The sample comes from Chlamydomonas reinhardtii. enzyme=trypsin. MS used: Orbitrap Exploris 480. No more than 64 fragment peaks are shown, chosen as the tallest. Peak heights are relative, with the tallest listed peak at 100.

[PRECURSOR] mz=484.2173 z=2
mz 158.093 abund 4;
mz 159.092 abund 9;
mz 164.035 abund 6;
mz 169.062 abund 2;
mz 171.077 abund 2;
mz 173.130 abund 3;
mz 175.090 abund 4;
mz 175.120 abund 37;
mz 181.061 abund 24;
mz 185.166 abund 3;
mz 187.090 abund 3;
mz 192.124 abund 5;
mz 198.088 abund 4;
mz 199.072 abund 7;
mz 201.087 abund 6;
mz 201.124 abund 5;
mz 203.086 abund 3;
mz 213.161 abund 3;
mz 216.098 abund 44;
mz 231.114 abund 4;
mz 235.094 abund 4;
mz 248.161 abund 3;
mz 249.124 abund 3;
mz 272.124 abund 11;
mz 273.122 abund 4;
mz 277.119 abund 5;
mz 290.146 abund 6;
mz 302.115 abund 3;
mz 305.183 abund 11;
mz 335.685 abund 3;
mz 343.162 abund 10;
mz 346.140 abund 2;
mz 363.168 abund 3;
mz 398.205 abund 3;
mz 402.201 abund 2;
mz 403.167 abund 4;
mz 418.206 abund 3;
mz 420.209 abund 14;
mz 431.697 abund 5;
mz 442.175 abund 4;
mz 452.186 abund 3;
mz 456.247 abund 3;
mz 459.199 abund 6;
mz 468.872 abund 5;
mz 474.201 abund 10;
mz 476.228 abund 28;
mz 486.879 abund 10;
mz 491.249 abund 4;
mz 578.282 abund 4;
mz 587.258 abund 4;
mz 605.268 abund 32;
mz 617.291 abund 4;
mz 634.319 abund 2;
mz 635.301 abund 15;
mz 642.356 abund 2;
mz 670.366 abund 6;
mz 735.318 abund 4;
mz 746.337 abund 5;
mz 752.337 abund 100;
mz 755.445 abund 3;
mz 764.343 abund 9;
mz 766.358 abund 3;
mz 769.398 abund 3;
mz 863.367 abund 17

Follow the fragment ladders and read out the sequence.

The precursor is at m/z 484.2173, its charge is 2+, and its neutral mass is 966.420 Da.

The y series goes from the C-terminus, and its starting value is water plus a proton (19.018):
y1 175.120: +156.102 = R
y2 290.146: +115.026 = D
y3 476.228: +186.082 = W
y4 605.268: +129.040 = E
y5 752.337: +147.069 = F
Beyond the last y ion, up to the whole peptide (MH+): 215.09 = a gap, perhaps N + T, or Q + S

From a start of one proton (1.007), the b ions read from the N-terminal end:
b2 216.098: +215.091 = a gap, perhaps N + T, or Q + S
b3 363.168: +147.070 = F

That gives {215.091}FEWDR; these steps do not settle the rest.

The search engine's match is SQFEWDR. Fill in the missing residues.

- SQ: calculated 215.091, observed 215.091
The peptide's calculated mass is 966.420 Da.

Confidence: very high
Fragment annotation:
752.337,y5
216.098,b2
175.120,y1
605.268,y4
476.228,y3
863.367,y6-NH3
474.201,b4-H2O
159.092,imm(W)
199.072,b2-NH3
290.146,y2
459.199,y3-NH3
277.119,internal FE
431.697,y6-H2O++
587.258,y4-H2O
735.318,y5-NH3
273.122,y2-NH3
158.093,y1-NH3
198.088,b2-H2O
302.115,internal WD
249.124,internal FE-CO
363.168,b3
346.140,b3-NH3